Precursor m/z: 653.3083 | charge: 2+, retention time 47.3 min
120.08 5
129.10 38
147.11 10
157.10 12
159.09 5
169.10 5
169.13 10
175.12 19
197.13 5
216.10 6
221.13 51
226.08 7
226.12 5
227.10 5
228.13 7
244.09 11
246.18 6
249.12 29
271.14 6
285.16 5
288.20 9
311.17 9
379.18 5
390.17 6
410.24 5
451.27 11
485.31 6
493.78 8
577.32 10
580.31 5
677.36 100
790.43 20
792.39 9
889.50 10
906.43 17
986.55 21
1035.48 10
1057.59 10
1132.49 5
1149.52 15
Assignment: [+43.0058]-INENDPEYIR
Certainty: 99%
Mods: carbamylation on the N-terminus; Molecular formula: C55H84N16O21; Mass error: +1.8 ppm; Matched intensity: 54%; Protein's organism: Homo sapiens; Neutral mass: 1304.602 Da
Assignments: 129.10 a1; 157.10 b1; 175.12 y1; 216.10 int(NE-28); 226.08 int(NE-18); 227.10 int(PE); 244.09 int(NE); 271.14 b2; 288.20 y2; 390.17 int(PEY); 451.27 y3; 580.31 y4; 677.36 y5; 792.39 y6; 906.43 y7; 1035.48 y8; 1132.49 y9-17; 1149.52 y9

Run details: The sample is from Homo sapiens. Experimental condition: clinical group: histologically normal; time: adult; material: CD4+ T cells; extract: basic reversed-phase peptide fractionation; method: basic reversed-phase fractionation, LTQ Orbitrap Elite; fraction: 08. Digestion of the proteins employed trypsin. Spectra were acquired by HCD fragmentation.